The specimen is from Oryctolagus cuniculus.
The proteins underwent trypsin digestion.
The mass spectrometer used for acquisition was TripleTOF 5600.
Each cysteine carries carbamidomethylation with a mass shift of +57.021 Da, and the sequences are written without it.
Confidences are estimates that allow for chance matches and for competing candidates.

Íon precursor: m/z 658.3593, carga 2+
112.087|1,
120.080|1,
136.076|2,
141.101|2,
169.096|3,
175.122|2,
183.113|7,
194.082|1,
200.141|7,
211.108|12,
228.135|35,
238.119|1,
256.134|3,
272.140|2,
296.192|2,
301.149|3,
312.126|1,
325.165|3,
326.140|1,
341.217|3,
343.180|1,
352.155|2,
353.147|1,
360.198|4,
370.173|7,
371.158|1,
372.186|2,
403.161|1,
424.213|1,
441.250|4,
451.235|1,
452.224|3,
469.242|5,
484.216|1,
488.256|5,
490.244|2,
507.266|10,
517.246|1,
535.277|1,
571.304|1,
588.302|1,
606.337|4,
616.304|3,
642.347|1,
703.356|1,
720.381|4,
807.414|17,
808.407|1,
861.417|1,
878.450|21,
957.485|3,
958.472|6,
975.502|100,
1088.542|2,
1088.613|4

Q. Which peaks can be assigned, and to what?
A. 975.502 [y9] | 228.135 [b2] | 878.450 [y8] | 807.414 [y7] | 211.108 [b2-NH3] | 507.266 [y4] | 200.141 [a2] | 370.173 [int PASN] | 958.472 [y9-NH3] | 488.256 [y9^2] | 469.242 [int PASNV] | 720.381 [y6] | 360.198 [y3] | 606.337 [y5] | 169.096 [int PA] | 957.485 [y9-H2O] | 301.149 [int SNV] | 341.217 [b3] | 175.122 [y1] | 141.101 [int PA-CO] | 490.244 [y4-NH3] | 372.186 [int ASNV] | 120.080 [immonium F] | 861.417 [y8-NH3] | 112.087 [immonium R-NH3] | 703.356 [y6-NH3]

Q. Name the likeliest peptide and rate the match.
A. LNIPASNVFANR
Conf.: 99%

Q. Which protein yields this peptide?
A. Phosphoserine phosphatase (PSPH, G1U8Y9), residues 123 to 134.